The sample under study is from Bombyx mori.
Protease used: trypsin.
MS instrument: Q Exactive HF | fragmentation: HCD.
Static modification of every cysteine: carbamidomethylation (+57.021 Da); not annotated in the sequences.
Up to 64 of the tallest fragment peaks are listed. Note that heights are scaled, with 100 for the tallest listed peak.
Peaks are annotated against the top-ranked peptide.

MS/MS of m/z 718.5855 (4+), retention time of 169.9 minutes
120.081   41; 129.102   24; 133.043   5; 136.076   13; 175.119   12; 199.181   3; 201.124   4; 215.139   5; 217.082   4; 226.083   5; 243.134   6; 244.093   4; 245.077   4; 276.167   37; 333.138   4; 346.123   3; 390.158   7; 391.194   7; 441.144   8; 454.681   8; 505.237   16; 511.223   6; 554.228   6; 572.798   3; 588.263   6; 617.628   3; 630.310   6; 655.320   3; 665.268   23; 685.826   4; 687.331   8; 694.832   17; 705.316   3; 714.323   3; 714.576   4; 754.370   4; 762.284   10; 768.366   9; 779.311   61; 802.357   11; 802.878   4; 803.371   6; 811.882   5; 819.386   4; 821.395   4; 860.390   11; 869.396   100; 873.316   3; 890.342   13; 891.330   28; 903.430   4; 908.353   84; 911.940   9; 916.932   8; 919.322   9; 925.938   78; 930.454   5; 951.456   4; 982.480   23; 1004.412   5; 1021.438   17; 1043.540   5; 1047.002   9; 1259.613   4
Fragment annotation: 175.119 [y1+ +R] | 276.167 [y2+ +T] | 391.194 [y3+ +D] | 505.237 [y4+ +N] | 665.268 [y5+ +C] | 333.138 [y5++] | 779.311 [y6+ +N] | 390.158 [y6++] | 908.353 [y7+ +E] | 454.681 [y7++] | 1021.438 [y8+ +I] | 511.223 [y8++] | 588.263 [b5+] | 687.331 [b6+ +V] | 802.357 [b7+ +D] | 930.454 [b8+ +K] | 1043.540 [b9+ +L] | 572.798 [b10++ +T] | 1259.613 [b11+ +D] | 630.310 [b11++] | 694.832 [b12++ +E] | 768.366 [b13++ +F] | 811.882 [b14++ +S] | 869.396 [b15++ +D] | 925.938 [b16++ +L] | 617.628 [b16+++] | 982.480 [b17++ +I] | 655.320 [b17+++] | 1047.002 [b18++ +E] | 762.284 [y6-NH3+] | 890.342 [y7-H2O+] | 891.330 [y7-NH3+] | 1004.412 [y8-NH3+] | 685.826 [b12-H2O++] | 802.878 [b14-H2O++] | 803.371 [b14-NH3++] | 860.390 [b15-H2O++] | 916.932 [b16-H2O++] | 714.323 [precursor-NH3++++] | 215.139 [int. LT] | 217.082 [int. TD] | 226.083 [int. EN-H2O] | 243.134 [int. IE] | 244.093 [int. EN] | 245.077 [int. DE] | 346.123 [int. TDE] | 120.081 [imm. F] | 133.043 [imm. C(cam)] | 714.576 [precursor-NH3++++ iso1]
Top candidate: KTENDVDKLTDEFSDLIENCNDTR
Assignment confidence: 99%
Other possibilities: nothing close
PTMs: only the fixed ones; Calculated monoisotopic mass: 2870.2876 Da; Bonds covered: 19 of 23; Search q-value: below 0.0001; Stretches of unproven order: K1-D5